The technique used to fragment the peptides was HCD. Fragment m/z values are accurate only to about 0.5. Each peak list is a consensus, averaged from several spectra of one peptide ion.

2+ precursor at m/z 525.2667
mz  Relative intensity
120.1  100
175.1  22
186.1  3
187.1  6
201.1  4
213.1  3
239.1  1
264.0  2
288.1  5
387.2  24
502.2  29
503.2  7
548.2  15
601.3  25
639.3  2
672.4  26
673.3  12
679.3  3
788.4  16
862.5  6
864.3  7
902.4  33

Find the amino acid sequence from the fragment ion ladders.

The precursor at m/z 525.2667, charge 2+, has a neutral mass of 1048.519 Da.

y ladder (C-terminus first), start = water + proton (19.018):
y1 175.1: +156.1 = R
y3 387.2: +212.1 = possibly D + P, or L/I + V
y4 502.2: +115.0 = D
y5 601.3: +99.1 = V
y6 672.4: +71.1 = A
y8 902.4: +230.0 = possibly D + D, or E + T, or M + V
Beyond the last y ion, up to the whole peptide (MH+): 147.1 = F

Sequence with mass gaps: F<230.0>AVD<212.1>R.

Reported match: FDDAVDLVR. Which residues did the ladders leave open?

230.0 Da is DD, whose residues add up to 230.054.
212.1 Da is LV, whose residues add up to 212.152.
The whole peptide comes to 1048.519 Da, against 1048.519 measured.

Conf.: secure, 99%
Fragment assignments:
* 175.1 = y(1)
* 387.2 = y(3)
* 502.2 = y(4)
* 503.2 = y(4)+i
* 548.2 = b(5)
* 601.3 = y(5)
* 672.4 = y(6)
* 673.3 = y(6)+i
* 902.4 = y(8)